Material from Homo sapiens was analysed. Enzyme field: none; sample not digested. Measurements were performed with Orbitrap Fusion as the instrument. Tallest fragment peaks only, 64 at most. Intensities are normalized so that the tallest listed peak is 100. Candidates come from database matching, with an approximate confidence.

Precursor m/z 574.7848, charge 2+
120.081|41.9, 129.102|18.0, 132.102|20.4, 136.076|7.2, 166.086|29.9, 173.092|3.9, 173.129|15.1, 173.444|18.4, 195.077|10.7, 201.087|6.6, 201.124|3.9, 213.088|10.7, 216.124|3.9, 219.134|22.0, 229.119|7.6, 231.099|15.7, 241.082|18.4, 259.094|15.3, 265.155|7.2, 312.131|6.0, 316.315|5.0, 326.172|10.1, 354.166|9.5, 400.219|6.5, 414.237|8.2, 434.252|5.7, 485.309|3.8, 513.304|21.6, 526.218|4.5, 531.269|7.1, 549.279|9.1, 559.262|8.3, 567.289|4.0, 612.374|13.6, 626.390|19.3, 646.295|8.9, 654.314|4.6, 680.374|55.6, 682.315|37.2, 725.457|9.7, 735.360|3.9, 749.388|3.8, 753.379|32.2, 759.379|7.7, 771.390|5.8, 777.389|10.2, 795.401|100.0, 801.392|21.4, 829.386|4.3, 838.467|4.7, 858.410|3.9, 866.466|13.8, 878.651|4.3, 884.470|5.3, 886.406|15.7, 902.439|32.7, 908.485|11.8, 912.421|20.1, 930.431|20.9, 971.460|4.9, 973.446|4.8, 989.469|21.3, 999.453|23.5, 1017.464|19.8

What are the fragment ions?
y7: 795.401
y6: 680.374
imm(F): 120.081
b6: 682.315
a8: 902.439
b9-H2O: 999.453
y2: 219.134
a7: 801.392
a9: 989.469
b8: 930.431
y1: 132.102
b8-H2O: 912.421
b9: 1017.464
b2: 241.082
y8: 908.485
a2: 213.088
y7-H2O: 777.389
a3: 326.172
b3: 354.166
internal ID: 229.119
b5: 526.218
b7: 829.386
y2-H2O: 201.124

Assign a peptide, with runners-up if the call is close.
1) [Gln->pyro-Glu]-QEIDGRFTSI | secure

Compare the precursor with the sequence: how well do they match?
Using the theoretical m/z of 574.7828, one obtains an error of +3.6 ppm.

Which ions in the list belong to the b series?
b2, b3, b5, b6, b7, b8 and b9.

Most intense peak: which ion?
The ion at m/z 795.401 is y7, corresponding to the last 7 residues (DGRFTSI), charge 1+.